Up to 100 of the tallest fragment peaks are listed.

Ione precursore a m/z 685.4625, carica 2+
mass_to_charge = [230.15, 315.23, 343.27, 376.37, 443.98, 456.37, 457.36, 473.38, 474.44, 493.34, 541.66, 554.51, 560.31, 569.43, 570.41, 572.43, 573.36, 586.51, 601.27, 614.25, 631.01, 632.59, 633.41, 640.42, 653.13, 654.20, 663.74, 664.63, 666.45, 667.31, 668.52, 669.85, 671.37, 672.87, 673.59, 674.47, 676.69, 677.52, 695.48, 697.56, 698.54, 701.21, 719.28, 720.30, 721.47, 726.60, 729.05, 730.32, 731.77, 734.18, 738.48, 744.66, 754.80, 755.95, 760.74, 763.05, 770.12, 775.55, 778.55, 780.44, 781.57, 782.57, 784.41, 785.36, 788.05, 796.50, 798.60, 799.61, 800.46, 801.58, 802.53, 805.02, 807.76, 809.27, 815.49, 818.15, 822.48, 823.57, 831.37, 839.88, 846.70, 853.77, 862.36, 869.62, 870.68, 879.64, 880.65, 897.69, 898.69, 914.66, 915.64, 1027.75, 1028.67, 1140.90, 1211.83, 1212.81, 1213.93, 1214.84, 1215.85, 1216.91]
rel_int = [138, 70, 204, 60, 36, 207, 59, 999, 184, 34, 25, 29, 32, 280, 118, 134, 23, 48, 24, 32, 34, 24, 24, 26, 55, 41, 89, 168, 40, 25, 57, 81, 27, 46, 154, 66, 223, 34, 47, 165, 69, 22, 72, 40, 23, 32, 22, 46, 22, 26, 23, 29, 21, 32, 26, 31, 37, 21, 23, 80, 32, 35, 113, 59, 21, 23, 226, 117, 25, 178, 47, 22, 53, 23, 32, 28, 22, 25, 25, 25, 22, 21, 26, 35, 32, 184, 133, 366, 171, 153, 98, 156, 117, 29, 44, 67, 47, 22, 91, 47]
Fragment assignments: 376.37 -> y_1 +K(tmt) | 473.38 -> y_2 +P | 572.43 -> y_3 +V | 673.59 -> y_4 +T | 801.58 -> y_5 +Q | 914.66 -> y_6 +L | 1027.75 -> y_7 +L | 343.27 -> b_1 +(tmt)-I | 456.37 -> b_2 +L | 569.43 -> b_3 +L | 697.56 -> b_4 +Q | 798.60 -> b_5 +T | 897.69 -> b_6 +V | 879.64 -> b_6-H2O | 315.23 -> a_1 | 869.62 -> a_6 | 676.69 -> parent-H2O++ | 457.36 -> b_2 isotope | 474.44 -> y_2 isotope | 570.41 -> b_3 isotope | 573.36 -> y_3 isotope | 674.47 -> y_4 isotope | 698.54 -> b_4 isotope | 799.61 -> b_5 isotope | 802.53 -> y_5 isotope | 898.69 -> b_6 isotope | 915.64 -> y_6 isotope | 1028.67 -> y_7 isotope
Potential peptides: {"(tmt)-ILLQTVPK(tmt)": "99%"}
PTMs: a TMT 6/10/11-plex tag on the N-terminus and a TMT 6/10/11-plex tag on K8
Chemical formula: C59[13C]8H118N12[15N]2O15
Monoisotopic mass: 1368.9110 Da
Precursor error: -0.4 ppm
Intensity explained: 62%
Precursor neutral mass: 1368.910 Da

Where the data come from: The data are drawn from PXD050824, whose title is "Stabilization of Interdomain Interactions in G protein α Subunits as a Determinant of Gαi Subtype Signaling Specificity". This sample is of Homo sapiens origin. Enzyme: trypsin. Tandem mass spectra were obtained on Orbitrap Fusion by means of CID fragmentation. MS2 resolution: low (0.5 m/z tolerance).